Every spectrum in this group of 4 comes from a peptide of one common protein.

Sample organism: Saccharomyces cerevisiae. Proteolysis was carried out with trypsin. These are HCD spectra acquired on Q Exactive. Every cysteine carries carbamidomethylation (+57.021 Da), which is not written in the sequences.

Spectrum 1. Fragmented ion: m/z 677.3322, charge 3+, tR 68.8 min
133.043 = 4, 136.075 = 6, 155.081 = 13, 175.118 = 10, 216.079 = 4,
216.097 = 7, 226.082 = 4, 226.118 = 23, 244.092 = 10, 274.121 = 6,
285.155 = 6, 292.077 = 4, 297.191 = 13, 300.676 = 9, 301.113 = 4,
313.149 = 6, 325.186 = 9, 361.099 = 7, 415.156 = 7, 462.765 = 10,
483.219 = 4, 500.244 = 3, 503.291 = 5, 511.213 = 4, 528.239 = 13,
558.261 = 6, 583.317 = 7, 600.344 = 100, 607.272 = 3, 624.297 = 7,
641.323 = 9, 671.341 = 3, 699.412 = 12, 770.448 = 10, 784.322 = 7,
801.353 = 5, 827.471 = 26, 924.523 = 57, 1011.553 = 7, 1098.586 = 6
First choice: NEGNILCMSSPGAVPNTIR
How sure: 99%
Interpreted peaks:
* 600.344 = y5
* 924.523 = y9
* 827.471 = y8
* 226.118 = internal PGA
* 528.239 = b5
* 155.081 = internal PG
* 699.412 = y6
* 770.448 = y7
* 244.092 = b2
* 175.118 = y1
* 462.765 = y9^2
* 325.186 = internal PGAV
* 300.676 = y5^2
* 641.323 = b6
* 415.156 = b4
* 1011.553 = y10
* 583.317 = y5-17
* 624.297 = b6-17
* 216.097 = a2
* 784.322 = b7-17
* 313.149 = internal PNT
* 1098.586 = y11
* 285.155 = internal GNI
* 274.121 = internal LC
* 503.291 = y4
* 801.353 = b7
* 133.043 = imm C(cam)
* 301.113 = b3
* 226.082 = b2-18
* 511.213 = b5-17
* 292.077 = internal CM
* 500.244 = a5

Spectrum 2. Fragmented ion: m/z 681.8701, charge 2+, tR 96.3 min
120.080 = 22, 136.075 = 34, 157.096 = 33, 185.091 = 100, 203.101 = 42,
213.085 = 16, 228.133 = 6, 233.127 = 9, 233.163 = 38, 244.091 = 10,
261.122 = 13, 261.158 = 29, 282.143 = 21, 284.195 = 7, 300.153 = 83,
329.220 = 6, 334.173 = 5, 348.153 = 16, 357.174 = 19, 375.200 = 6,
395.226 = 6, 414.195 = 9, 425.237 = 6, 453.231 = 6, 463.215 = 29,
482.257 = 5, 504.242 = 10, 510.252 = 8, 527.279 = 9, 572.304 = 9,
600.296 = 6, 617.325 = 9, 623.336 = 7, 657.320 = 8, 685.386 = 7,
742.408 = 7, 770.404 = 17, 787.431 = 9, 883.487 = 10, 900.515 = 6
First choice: LFLNELGIYPSP
How sure: 99%
Interpreted peaks:
* 185.091 = y2-18
* 300.153 = y3
* 203.101 = y2
* 233.163 = a2
* 136.075 = imm Y
* 261.158 = b2
* 463.215 = y4
* 120.080 = imm F
* 282.143 = y3-18
* 357.174 = internal LNE
* 770.404 = b7-17
* 348.153 = internal YPS
* 261.122 = internal YP
* 244.091 = internal NE
* 504.242 = internal FLNE
* 883.487 = b8-17
* 787.431 = b7
* 617.325 = b5
* 414.195 = internal NELG
* 233.127 = internal YP-28
* 284.195 = internal LGI
* 228.133 = internal LN
* 900.515 = b8
* 375.200 = internal FLN
* 600.296 = b5-17
* 334.173 = internal GIY

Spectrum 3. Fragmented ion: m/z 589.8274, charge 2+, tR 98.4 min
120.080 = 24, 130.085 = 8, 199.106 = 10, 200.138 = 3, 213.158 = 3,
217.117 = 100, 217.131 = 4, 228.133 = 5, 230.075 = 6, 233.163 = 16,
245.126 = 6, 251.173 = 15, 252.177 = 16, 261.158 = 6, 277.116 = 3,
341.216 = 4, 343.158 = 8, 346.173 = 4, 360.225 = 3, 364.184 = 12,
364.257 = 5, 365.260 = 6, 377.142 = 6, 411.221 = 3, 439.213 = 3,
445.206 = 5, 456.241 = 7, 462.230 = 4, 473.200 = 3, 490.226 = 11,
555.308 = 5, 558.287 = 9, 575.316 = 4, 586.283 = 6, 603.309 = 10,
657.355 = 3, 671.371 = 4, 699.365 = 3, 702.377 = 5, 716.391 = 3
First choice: LFDNIIVFPT
How sure: 99%
Interpreted peaks:
* 217.117 = y2
* 120.080 = imm F
* 233.163 = a2
* 364.184 = y3
* 490.226 = b4
* 603.309 = b5
* 199.106 = y2-18
* 343.158 = internal DNI
* 456.241 = internal DNII
* 230.075 = internal DN
* 261.158 = b2
* 245.126 = internal FP
* 586.283 = b5-17
* 377.142 = internal FDN
* 228.133 = internal NI
* 346.173 = y3-18
* 217.131 = internal FP-28
* 341.216 = internal NII
* 462.230 = a4
* 575.316 = a5
* 200.138 = internal NI-28
* 213.158 = internal IV
* 699.365 = b6-17
* 360.225 = internal IVF
* 716.391 = b6
* 473.200 = b4-17

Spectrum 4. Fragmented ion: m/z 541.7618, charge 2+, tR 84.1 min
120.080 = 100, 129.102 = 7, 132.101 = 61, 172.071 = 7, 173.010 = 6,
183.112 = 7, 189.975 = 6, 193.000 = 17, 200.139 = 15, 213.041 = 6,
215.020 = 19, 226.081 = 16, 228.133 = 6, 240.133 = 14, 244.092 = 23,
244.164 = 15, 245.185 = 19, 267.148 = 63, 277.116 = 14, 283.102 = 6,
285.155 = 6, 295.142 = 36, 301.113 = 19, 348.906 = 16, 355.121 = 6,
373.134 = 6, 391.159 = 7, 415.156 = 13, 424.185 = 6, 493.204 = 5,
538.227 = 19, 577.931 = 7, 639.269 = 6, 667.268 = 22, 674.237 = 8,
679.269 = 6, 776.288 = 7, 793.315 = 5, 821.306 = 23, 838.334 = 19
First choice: FFENEGNIL
How sure: 99%
Interpreted peaks:
* 120.080 = imm F
* 267.148 = a2
* 132.101 = y1
* 295.142 = b2
* 244.092 = internal EN
* 821.306 = b7-17
* 667.268 = b5
* 538.227 = b4
* 838.334 = b7
* 245.185 = y2
* 301.113 = internal NEG
* 226.081 = internal EN-18
* 200.139 = internal NI-28
* 277.116 = internal FE
* 415.156 = internal NEGN
* 391.159 = internal FEN
* 172.071 = internal GN
* 373.134 = internal ENE
* 228.133 = internal NI
* 285.155 = internal GNI
* 424.185 = b3
* 355.121 = internal ENE-18
* 283.102 = internal NEG-18

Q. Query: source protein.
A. Dolichyl-diphosphooligosaccharide--protein glycosyltransferase subunit WBP1 (WBP1, P33767).

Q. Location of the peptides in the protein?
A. LFDNIIVFPT (75-84), FFENEGNIL (102-110), NEGNILCMSSPGAVPNTIR (105-123), LFLNELGIYPSP (124-135).

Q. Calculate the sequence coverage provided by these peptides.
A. 10% (44 of 430 residues).